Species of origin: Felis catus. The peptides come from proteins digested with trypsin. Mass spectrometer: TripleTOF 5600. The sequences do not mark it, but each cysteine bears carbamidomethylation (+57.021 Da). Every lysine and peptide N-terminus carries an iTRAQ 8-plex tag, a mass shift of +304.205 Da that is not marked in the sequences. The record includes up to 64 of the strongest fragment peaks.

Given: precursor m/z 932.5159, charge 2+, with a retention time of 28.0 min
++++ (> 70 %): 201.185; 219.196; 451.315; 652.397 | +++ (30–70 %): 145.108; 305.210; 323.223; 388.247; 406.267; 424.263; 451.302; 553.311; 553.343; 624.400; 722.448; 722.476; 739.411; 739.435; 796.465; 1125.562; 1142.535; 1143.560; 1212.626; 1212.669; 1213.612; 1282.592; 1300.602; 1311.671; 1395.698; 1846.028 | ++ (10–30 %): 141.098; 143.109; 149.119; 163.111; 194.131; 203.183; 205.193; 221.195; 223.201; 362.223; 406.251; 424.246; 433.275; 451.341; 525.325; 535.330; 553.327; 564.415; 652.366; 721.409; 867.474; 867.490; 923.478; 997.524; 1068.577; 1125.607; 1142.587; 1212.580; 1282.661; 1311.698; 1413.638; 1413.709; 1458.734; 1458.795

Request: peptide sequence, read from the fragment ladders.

The precursor ion (m/z 932.5159, charge 2+) has a neutral mass of 1863.017 Da.

Start at 19.018 (water plus a proton) and follow the y series from the C-terminus:
y1 451.315: +432.297 = K(+304.21)
y2 564.415: +113.100 = L/I
y4 722.476: +158.061 = a gap, perhaps A + S, or G + T
y6 997.524: +275.048 = a gap, perhaps C(+57.02) + D
y7 1068.577: +71.053 = A
y8 1125.607: +57.030 = G
y9 1212.626: +87.019 = S
y10 1311.698: +99.072 = V
Difference between MH+ and the last y ion: 552.33 = a gap, perhaps F + T, after taking off the terminal +304.21

b series, N-terminal end first, starting from the mass of a proton (1.007):
b1 406.267: +405.260 = T with the terminal +304.21
b2 553.327: +147.060 = F
b3 652.397: +99.070 = V
b4 739.435: +87.038 = S
b5 796.465: +57.030 = G
b6 867.490: +71.025 = A
b8 1142.535: +275.045 = a gap, perhaps C(+57.02) + D
b10 1300.602: +158.067 = a gap, perhaps A + S, or G + T
What is left from the last b ion to MH+ less water: 545.41 = unidentified residues

From these steps alone: TFVSGA<gap 275.045><gap 158.067>LK. Leu and Ile weigh the same, so both are written L.

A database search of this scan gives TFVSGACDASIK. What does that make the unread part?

Gap 275.045 -> C(cam)D (275.058)
Gap 158.067 -> AS (158.069)
The whole peptide comes to 1863.002 Da, against 1863.017 measured.

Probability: 90%
Labelled peaks:
652.397: b3
451.315: y1
722.476: y4
1142.535: b8
1395.698: b11-H2O
1212.626: y9
1282.592: b10-H2O
739.435: b4
1300.602: b10
406.267: b1
624.400: a3
1213.612: b9
796.465: b5
535.330: b2-H2O
1413.709: b11
997.524: y6
1458.734: y11
1311.698: y10
867.490: b6
1125.607: y8
525.325: a2
564.415: y2
1068.577: y7
553.327: b2
721.409: b4-H2O